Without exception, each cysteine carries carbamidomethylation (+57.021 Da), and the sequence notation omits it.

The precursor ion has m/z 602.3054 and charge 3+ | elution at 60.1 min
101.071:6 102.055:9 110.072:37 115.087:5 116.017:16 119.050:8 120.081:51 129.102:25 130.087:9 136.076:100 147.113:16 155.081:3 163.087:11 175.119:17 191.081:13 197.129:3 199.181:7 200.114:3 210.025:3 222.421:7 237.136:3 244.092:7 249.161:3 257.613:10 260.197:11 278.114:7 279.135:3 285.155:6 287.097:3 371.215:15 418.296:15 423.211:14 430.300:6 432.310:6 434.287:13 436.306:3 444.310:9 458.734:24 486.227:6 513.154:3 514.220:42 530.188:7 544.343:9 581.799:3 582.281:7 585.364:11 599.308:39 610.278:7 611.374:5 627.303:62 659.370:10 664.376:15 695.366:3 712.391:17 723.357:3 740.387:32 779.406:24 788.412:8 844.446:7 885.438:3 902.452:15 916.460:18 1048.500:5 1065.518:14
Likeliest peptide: (+43.01)-RGPCIIYNEDNGIIK 0.99
Mods: carbamylation on the N-terminus
Formula: C77H125N23O25S
Error: +0.3 ppm
Intensity explained: 55%
Cleavages seen: 11 of 14
Species: Homo sapiens
Order taken from the database: G2-C4, G12-I13
Annotation: 147.113 -> y1, 260.197 -> y2, 430.300 -> y4, 544.343 -> y5, 659.370 -> y6, 788.412 -> y7, 902.452 -> y8, 1065.518 -> y9, 200.114 -> b1, 514.220 -> b4, 257.613 -> b4(2+), 627.303 -> b5, 740.387 -> b6, 129.102 -> y1-H2O, 130.087 -> y1-NH3, 1048.500 -> y9-NH3, 610.278 -> b5-NH3, 723.357 -> b6-NH3, 885.438 -> b7-H2O, 599.308 -> a5, 712.391 -> a6, 155.081 -> GP internal, 244.092 -> NE internal, 278.114 -> YN internal, 285.155 -> NGI internal, 287.097 -> DNG internal, 102.055 -> imm E, 136.076 -> imm Y

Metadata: The sample derives from Homo sapiens. Sample conditions: material: colon tissue; method: LC-MS/MS, Q Exactive HF. The digestion used trypsin. MS/MS fragmentation: HCD.